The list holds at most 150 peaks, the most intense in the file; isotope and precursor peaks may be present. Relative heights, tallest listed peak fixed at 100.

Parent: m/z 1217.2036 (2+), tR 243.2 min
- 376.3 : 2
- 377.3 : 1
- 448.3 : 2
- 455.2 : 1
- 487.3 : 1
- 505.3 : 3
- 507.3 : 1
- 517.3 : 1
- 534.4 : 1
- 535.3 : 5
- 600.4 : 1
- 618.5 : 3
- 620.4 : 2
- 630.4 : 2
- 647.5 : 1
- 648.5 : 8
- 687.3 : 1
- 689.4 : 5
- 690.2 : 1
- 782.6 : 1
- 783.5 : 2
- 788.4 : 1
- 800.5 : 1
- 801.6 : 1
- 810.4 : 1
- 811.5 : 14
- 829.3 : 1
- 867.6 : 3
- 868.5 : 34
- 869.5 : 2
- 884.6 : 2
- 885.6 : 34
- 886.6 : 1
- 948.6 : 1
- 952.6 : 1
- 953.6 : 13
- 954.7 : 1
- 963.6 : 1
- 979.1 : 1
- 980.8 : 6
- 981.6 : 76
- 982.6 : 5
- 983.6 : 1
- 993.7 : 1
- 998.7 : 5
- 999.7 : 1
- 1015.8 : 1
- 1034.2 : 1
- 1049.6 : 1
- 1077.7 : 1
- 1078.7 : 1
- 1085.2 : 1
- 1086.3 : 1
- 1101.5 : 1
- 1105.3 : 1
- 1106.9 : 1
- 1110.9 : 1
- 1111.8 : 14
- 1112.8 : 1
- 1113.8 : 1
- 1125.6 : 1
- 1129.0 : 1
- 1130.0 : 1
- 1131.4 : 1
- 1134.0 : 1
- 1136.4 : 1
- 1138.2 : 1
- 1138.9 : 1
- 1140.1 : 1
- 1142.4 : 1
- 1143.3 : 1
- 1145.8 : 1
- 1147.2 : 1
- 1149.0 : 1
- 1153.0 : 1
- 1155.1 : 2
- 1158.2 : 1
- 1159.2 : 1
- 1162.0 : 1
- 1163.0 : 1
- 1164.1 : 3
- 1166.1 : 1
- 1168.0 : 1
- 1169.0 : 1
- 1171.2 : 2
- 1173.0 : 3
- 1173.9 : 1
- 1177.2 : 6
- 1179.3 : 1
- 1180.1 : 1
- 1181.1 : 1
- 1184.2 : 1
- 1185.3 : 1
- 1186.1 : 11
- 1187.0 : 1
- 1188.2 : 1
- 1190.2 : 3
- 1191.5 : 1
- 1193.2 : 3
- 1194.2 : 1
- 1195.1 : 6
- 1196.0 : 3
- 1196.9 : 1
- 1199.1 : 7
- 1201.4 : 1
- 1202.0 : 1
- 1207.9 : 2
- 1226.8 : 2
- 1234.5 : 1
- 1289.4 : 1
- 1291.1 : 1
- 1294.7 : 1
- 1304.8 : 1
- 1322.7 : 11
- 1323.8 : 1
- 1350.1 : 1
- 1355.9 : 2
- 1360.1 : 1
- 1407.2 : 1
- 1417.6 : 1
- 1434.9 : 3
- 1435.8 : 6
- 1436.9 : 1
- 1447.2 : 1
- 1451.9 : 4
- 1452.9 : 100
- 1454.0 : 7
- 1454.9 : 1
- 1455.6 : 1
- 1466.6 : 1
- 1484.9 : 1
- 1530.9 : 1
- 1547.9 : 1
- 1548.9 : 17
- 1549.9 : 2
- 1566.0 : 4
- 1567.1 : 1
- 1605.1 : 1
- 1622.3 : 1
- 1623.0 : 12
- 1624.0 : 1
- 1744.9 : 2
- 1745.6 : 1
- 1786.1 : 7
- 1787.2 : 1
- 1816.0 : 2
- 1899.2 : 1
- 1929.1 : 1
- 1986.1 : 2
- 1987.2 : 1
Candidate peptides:
* (tmt)-FASIYGIPEDIIPVAIEK(tmt) (prob. 0.50)
* (tmt)-FASLYGIPEDIIPVAIEK(tmt) (prob. 0.50)
Leucine and isoleucine cannot be told apart here.
Assignments, assuming the first:
y2: 505.3
b3: 535.3
y3: 618.5
b4: 648.5
y4: 689.4
b5: 811.5
y6-H2O: 867.6
b6: 868.5
b6 iso1: 869.5
y6: 885.6
y6 iso1: 886.6
a7: 953.6
y7-H2O: 980.8
b7: 981.6
b7 iso1: 982.6
y7: 998.7
y7 iso1: 999.7
y8: 1111.8
y8 iso1: 1112.8
y9: 1226.8
b10: 1322.7
b10 iso1: 1323.8
y11-H2O: 1434.9
y11: 1452.9
y11 iso1: 1454.0
b12: 1548.9
b12 iso1: 1549.9
y12: 1566.0
y12 iso1: 1567.1
y13: 1623.0
y13 iso1: 1624.0
y14: 1786.1
y14 iso1: 1787.2

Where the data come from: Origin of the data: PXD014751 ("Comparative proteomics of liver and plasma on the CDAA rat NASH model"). The material is from Rattus norvegicus. The sample: strain: Han Wistar (RjHan:WI); time: 12 weeks on diet; diet: CDAA and CSAA animals mixed in one TMT plex. Protease used: trypsin. Which instrument and fragmentation? Orbitrap Fusion Lumos and CID. Low-resolution MS/MS; allow 0.5 m/z on fragment masses.